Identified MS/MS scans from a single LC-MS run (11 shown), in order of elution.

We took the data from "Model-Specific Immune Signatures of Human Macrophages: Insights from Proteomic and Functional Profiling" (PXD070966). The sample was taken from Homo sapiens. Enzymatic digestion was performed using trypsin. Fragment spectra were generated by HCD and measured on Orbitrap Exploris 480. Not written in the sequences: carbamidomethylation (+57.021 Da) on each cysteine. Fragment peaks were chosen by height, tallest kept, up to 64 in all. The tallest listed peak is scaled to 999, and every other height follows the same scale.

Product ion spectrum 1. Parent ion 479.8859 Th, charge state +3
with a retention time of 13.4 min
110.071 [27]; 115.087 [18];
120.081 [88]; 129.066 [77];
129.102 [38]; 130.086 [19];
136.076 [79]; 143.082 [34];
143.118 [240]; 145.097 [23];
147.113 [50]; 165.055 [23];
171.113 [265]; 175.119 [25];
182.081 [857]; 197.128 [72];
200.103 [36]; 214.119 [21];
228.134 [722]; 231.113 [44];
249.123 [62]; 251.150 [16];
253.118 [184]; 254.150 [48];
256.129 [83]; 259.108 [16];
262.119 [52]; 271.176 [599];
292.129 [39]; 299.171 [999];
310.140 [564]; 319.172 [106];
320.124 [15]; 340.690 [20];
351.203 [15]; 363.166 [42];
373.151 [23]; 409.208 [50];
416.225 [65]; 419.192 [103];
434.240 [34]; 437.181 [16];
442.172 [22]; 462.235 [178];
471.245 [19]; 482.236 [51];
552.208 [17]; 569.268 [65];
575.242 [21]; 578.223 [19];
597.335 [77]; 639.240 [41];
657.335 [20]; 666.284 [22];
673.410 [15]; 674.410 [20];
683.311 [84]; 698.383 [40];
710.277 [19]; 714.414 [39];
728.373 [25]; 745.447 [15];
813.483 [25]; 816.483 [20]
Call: TALHYAAASDM(+15.99)DR (highly likely, 90%)
Molecular formula: C59H92N18O22S; Mass error: +0.3 ppm; Explained intensity: 5%
Fragment matches: y1 175.119, y3 437.181, y4 552.208, y5 639.240, y5 2+ 320.124, y6 710.277, b6 657.335, b7 728.373, y5-CH4SO 575.242, a2 145.097, Imm-H 110.071, Imm-Y 136.076
Probably mixed in: EFNSYGSR (2+, m/z 480.21): y3 319.172, y4 482.236, y5 569.268, y6 683.311

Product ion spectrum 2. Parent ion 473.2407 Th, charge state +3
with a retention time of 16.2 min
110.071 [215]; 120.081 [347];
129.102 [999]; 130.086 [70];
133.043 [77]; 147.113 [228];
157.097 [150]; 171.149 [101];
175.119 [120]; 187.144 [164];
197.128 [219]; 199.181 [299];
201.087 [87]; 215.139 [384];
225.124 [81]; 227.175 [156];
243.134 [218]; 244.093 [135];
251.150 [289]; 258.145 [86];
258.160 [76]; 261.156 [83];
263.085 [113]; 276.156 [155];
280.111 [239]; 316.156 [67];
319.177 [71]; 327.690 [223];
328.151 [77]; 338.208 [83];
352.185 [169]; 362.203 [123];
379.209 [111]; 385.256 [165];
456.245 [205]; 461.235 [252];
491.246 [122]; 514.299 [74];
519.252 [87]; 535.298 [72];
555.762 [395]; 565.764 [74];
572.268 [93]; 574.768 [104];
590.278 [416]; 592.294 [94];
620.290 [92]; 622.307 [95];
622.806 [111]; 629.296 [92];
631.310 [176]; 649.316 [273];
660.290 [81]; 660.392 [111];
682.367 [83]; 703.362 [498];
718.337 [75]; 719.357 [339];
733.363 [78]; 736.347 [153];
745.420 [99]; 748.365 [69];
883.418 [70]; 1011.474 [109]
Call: GVLHQFSGTETNK (almost certain, 99%)
Molecular formula: C61H96N18O21; Mass error: +0.4 ppm; Explained intensity: 37%
Fragment matches: y1 147.113, y2 261.156, y3 362.203, y4 491.246, y5 592.294, y6 649.316, y7 736.347, y8 883.418, y9 1011.474, y10 2+ 574.768, y11 2+ 631.310, b2 157.097, b5 535.298, b6 682.367, y1-NH3 130.086, y6-H2O 2+ 316.156, y7-H2O 718.337, y10-H2O 2+ 565.764, y11-H2O 2+ 622.307, a2 129.102, int LHQ 379.209, Imm-H 110.071, Imm-F 120.081, y11-H2O 2+ isotope 622.806

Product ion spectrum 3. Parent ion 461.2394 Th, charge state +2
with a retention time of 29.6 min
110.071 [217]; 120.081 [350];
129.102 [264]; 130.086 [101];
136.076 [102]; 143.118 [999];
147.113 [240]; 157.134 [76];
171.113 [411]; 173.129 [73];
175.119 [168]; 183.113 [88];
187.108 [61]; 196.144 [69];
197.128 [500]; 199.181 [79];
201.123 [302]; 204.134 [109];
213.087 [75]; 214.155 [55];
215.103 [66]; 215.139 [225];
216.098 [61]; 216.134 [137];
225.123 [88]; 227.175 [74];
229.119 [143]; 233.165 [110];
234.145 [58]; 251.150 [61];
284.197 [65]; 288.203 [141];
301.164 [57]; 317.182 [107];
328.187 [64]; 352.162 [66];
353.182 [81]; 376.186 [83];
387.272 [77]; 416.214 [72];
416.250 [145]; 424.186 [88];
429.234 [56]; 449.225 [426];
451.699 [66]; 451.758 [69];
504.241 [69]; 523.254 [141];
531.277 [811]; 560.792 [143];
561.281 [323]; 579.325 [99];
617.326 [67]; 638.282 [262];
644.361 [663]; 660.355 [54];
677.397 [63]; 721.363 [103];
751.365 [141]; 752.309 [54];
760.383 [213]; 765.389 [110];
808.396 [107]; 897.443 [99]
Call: LSVCVSEK (highly likely, 90%)
Molecular formula: C38H68N10O14S; Mass error: +0.6 ppm; Explained intensity: 12%
Fragment matches: y1 147.113, y6 721.363, y7 808.396, b2 201.123, y1-H2O 129.102, y1-NH3 130.086, b2-H2O 183.113, a2 173.129

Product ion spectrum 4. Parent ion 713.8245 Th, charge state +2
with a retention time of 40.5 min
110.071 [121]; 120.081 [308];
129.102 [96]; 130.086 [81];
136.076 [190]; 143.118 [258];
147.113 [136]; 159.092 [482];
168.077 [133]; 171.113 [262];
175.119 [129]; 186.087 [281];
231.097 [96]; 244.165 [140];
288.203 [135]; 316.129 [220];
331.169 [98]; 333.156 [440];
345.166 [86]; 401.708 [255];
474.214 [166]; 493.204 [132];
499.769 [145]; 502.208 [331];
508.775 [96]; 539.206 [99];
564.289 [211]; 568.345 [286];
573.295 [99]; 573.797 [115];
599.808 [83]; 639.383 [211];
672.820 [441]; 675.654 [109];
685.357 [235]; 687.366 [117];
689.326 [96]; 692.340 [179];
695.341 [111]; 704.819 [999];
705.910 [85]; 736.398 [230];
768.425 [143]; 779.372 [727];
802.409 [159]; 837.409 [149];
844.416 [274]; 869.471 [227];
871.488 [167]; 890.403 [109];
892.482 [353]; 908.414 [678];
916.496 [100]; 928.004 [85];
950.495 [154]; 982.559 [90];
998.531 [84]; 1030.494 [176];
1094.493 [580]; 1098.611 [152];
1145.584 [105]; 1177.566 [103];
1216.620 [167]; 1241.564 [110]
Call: QGFWESQM(+15.99)ELR (almost certain, 99%)
Molecular formula: C62H91N17O20S; Mass error: -0.2 ppm; Explained intensity: 48%
Fragment matches: y1 175.119, y2 288.203, y5 692.340, y6 779.372, y7 908.414, y8 1094.493, y9 1241.564, b2 186.087, b3 333.156, y7-CH4SO 844.416, y7-H2O 890.403, y8-CH4SO 1030.494, y9-CH4SO 1177.566, b2-H2O 168.077, b3-NH3 316.129, b4-NH3 502.208, prec-H2O 2+ 704.819, Imm-F 120.081, Imm-W 159.092

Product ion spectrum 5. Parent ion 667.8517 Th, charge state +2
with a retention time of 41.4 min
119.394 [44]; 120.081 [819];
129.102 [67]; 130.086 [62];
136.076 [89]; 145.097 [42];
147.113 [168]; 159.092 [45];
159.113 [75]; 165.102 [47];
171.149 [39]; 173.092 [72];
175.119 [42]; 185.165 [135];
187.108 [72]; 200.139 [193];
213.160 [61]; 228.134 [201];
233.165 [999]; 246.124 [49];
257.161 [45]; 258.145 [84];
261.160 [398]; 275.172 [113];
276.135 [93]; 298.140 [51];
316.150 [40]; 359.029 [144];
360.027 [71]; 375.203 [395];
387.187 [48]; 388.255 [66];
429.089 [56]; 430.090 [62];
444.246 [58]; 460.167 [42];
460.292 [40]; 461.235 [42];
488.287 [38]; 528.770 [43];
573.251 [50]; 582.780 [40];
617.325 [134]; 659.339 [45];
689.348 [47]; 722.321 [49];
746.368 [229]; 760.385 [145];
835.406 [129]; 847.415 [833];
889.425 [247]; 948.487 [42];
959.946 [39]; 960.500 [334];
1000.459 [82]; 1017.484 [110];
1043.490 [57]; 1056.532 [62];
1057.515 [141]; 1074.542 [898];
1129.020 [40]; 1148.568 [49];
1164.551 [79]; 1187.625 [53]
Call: FLNLTENDIQK (almost certain, 99%)
Molecular formula: C59H95N15O20; Mass error: +0.8 ppm; Explained intensity: 71%
Fragment matches: y1 147.113, y2 275.172, y3 388.255, y5 617.325, y6 746.368, y7 847.415, y8 960.500, y9 1074.542, y10 1187.625, b2 261.160, b3 375.203, b4 488.287, y1-H2O 129.102, y1-NH3 130.086, y2-H2O 257.161, y2-NH3 258.145, y9-H2O 1056.532, y9-NH3 1057.515, y9-H2O 2+ 528.770, a2 233.165, a4 460.292, prec-NH3 2+ 659.339, int LN-CO 200.139, int LN 228.134, int TEND 460.167, Imm-F 120.081
Probably mixed in: TAFQEALDAAGDK (2+, m/z 668.82): b2 173.092, y5 461.235, y7 689.348, y8 760.385, y9 889.425, y10 1017.484, y11 1164.551

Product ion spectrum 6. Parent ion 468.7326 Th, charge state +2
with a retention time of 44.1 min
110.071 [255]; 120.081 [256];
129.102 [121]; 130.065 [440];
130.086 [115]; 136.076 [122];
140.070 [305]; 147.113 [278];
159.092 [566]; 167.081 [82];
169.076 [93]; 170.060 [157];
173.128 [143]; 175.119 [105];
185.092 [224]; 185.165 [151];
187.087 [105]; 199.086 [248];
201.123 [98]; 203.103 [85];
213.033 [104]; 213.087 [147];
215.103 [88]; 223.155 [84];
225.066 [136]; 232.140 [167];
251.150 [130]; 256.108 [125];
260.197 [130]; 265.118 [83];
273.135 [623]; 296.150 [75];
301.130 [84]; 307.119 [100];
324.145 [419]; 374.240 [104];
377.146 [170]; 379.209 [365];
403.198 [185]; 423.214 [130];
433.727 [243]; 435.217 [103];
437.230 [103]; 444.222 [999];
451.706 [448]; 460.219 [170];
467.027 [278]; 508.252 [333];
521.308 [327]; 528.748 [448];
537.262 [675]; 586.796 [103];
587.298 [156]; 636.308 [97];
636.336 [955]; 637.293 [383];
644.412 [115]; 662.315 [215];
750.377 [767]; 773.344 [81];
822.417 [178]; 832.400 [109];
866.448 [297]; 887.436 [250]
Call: NWDFNLK (almost certain, 99%)
Molecular formula: C44H61N11O12; Mass error: +0.6 ppm; Explained intensity: 28%
Fragment matches: y1 147.113, y2 260.197, y3 374.240, y4 521.308, y5 636.336, y6 822.417, b2 301.130, y1-H2O 129.102, y1-NH3 130.086, y6-NH3 2+ 403.198, a2 273.135, prec-NH3 2+ 460.219, int DFN 377.146, Imm-F 120.081, Imm-W 159.092

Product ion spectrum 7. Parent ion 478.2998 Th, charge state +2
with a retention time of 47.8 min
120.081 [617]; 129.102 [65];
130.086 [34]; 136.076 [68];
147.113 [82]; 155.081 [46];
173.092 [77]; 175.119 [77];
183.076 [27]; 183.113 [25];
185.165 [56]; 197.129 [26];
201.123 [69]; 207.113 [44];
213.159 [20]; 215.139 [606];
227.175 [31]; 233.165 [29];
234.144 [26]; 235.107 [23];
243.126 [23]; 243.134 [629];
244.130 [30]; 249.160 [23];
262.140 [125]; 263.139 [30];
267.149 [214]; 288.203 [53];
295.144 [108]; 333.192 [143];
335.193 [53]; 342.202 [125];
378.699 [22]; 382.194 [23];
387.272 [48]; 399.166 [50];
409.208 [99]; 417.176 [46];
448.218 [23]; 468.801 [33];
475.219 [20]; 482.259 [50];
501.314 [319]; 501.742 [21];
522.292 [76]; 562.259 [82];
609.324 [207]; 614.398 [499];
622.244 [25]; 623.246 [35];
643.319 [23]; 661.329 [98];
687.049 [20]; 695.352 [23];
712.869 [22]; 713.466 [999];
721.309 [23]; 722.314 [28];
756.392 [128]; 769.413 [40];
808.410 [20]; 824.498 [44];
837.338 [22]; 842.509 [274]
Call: LEVLNVLR (almost certain, 99%)
Molecular formula: C43H78N12O12; Mass error: -1.2 ppm; Explained intensity: 53%
Fragment matches: y1 175.119, y2 288.203, y3 387.272, y4 501.314, y5 614.398, y6 713.466, y7 842.509, b2 243.134, b3 342.202, y7-H2O 824.498, a2 215.139, int VL-CO 185.165, int VL 213.159

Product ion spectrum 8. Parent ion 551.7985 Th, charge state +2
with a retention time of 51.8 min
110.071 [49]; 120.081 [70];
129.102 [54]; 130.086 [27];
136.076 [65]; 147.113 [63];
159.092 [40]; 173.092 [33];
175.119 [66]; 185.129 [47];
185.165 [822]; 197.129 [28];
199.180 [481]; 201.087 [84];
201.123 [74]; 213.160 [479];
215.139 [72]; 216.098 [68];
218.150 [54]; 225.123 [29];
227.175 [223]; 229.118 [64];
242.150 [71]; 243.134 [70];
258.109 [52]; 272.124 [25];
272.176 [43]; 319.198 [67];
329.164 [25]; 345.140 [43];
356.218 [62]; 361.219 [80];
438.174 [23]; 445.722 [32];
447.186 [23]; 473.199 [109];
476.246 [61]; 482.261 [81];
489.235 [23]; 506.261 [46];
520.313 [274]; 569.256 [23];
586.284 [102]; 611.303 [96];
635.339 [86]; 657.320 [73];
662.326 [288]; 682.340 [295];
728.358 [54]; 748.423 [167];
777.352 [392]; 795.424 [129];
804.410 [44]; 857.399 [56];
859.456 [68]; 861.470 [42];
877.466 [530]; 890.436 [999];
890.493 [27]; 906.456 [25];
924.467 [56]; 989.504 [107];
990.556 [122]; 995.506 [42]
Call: LVLDWDSVR (almost certain, 99%)
Molecular formula: C50H79N13O15; Mass error: +0.5 ppm; Explained intensity: 44%
Fragment matches: y1 175.119, y3 361.219, y4 476.246, y5 662.326, y6 777.352, y7 890.436, y7 2+ 445.722, y8 989.504, b2 213.160, a2 185.165, int LD-CO 201.123, int LD 229.118, Imm-W 159.092

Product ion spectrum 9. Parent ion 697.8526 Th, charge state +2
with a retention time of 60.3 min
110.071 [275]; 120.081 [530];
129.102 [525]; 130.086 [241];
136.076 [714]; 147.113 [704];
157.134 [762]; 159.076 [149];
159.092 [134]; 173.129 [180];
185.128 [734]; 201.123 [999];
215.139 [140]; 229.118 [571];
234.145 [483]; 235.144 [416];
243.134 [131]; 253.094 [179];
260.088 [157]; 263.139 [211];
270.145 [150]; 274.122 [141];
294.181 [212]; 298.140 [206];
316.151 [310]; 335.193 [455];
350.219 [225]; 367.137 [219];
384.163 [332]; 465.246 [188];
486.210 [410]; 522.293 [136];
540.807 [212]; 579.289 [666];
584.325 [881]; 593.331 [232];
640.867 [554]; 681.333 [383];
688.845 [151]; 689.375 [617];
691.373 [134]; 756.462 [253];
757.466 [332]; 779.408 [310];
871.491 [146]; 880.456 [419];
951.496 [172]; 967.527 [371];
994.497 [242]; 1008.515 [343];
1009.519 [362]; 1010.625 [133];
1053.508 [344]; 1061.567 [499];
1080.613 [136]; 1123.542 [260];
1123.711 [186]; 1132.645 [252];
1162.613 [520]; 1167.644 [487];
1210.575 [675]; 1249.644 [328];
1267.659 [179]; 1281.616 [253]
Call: LASDGATWADIFK (almost certain, 99%)
Molecular formula: C64H95N15O20; Mass error: +2.1 ppm; Explained intensity: 33%
Fragment matches: y1 147.113, y2 294.181, y4 522.293, y5 593.331, y6 779.408, y7 880.456, y8 951.496, y9 1008.515, y10 1123.542, y11 1210.575, y12 1281.616, b2 185.128, y1-H2O 129.102, y1-NH3 130.086, a2 157.134, prec-H2O 2+ 688.845, int SDG 260.088, Imm-F 120.081, Imm-W 159.092, y9 isotope 1009.519

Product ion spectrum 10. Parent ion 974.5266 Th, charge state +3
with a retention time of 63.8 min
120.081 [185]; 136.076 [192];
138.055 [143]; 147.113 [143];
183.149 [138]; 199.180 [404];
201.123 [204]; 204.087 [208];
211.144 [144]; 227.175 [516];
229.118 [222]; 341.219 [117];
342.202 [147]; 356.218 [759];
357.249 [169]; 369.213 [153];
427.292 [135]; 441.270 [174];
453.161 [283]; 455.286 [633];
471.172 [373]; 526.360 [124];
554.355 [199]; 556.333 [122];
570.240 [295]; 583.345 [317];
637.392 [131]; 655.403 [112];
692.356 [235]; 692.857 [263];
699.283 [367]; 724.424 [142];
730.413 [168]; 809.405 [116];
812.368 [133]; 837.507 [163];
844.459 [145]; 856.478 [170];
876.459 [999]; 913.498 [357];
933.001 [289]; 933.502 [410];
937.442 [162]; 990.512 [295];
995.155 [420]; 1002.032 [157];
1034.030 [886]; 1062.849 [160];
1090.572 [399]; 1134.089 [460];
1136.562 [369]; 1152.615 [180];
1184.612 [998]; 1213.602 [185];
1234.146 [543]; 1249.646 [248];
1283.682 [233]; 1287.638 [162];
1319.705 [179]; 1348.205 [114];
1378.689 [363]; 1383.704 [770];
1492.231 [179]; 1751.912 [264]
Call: LLEVVTSISDIPTGIPVHLELASM(+15.99)TNR (highly likely, 90%)
Molecular formula: C128H217N33O42S; Mass error: +0.0 ppm; Explained intensity: 68%
Fragment matches: y8 937.442, y12 1383.704, y12 2+ 692.356, y16 1751.912, y16 2+ 876.459, y17 2+ 933.001, y18 2+ 990.512, y19 2+ 1034.030, y20 2+ 1090.572, y21 2+ 1134.089, y22 2+ 1184.612, y23 2+ 1234.146, y24 2+ 1283.682, y25 2+ 1348.205, b2 227.175, b3 356.218, b4 455.286, b5 554.355, b6 655.403, y12-CH4SO 1319.705, y16-CH4SO 2+ 844.459, y19-CH4SO 2+ 1002.032, y22-CH4SO 2+ 1152.615, b6-H2O 637.392, b7-H2O 724.424, b8-H2O 837.507, a2 199.180, a4 427.292, a5 526.360, int IP-CO 183.149, int VT 201.123, int IP 211.144, int EV 229.118, int LEV 342.202, int IPTG 369.213, int LEVV 441.270, y12 2+ isotope 692.857, y17 2+ isotope 933.502

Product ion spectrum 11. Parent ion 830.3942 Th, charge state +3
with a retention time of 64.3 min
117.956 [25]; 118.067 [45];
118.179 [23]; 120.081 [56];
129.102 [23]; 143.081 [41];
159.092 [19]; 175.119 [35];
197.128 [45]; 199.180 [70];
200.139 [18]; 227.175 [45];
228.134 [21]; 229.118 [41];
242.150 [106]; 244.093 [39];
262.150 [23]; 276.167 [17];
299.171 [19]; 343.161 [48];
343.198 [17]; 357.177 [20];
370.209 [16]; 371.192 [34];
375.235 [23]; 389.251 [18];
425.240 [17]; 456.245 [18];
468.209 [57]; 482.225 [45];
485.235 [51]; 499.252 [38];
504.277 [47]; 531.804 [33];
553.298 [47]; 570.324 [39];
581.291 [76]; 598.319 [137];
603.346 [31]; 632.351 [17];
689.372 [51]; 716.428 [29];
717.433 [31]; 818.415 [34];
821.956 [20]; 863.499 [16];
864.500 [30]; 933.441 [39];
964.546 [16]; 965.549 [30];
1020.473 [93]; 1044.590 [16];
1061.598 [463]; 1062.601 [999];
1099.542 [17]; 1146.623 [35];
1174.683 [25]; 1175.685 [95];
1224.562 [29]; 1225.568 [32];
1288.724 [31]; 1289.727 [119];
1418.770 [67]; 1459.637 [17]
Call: LIESLSQM(+15.99)LSM(+15.99)GFSDEGGWLTR (highly likely, 90%)
Molecular formula: C107H169N27O37S2; Mass error: -0.3 ppm; Explained intensity: 15%
Fragment matches: y1 175.119, y2 276.167, y3 389.251, y5 632.351, y6 689.372, y7 818.415, y8 933.441, y9 1020.473, y11 1224.562, b2 227.175, b4-H2O 425.240, a2 199.180, Imm-F 120.081, Imm-W 159.092, y11 isotope 1225.568
Probably mixed in: AAVENLPTFLVELSR (2+, m/z 829.96): b2 143.081, b3 242.150, y2 262.150, b4 371.192, y3 375.235, b5 485.235, y4 504.277, b6 598.319, y5 603.346, y6 716.428, y7 863.499, y8 964.546, y9 1061.598, y10 1174.683, y11 1288.724